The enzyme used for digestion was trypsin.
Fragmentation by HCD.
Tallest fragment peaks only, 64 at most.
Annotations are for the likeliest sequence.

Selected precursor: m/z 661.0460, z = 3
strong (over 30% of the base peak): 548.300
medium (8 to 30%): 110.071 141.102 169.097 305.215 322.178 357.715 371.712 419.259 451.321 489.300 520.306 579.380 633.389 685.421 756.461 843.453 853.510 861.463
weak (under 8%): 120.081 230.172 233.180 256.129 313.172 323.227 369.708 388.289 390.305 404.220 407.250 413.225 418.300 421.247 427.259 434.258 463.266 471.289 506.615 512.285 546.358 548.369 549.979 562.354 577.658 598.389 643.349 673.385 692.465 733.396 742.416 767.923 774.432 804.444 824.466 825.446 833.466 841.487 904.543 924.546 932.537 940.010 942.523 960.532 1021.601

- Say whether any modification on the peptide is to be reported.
  Yep: a TMTpro tag on the N-terminus and a TMTpro tag on K14.

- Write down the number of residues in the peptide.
  The peptide is 14 residues long.

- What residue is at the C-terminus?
  K, that is, lysine.

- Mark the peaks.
  m/z 120.081: Imm-F
m/z 256.129: int(PAS)
m/z 305.215: intact tag
m/z 427.259: y5^2
m/z 451.321: y1
m/z 471.289: b2-H2O
m/z 489.300: b2
m/z 598.389: y2
m/z 673.385: b4
m/z 685.421: y3
m/z 756.461: y4
m/z 774.432: b5
m/z 833.466: a6
m/z 843.453: b6-H2O
m/z 853.510: y5
m/z 861.463: b6
m/z 924.546: y6
m/z 932.537: a7
m/z 942.523: b7-H2O
m/z 960.532: b7
m/z 1021.601: y7

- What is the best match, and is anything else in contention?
    [TMTpro]-PSPSTSVPAPASFK[TMTpro]: 0.99

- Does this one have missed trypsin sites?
  The peptide contains none.

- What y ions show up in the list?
  y1, y2, y3, y4, y5, y6 and y7.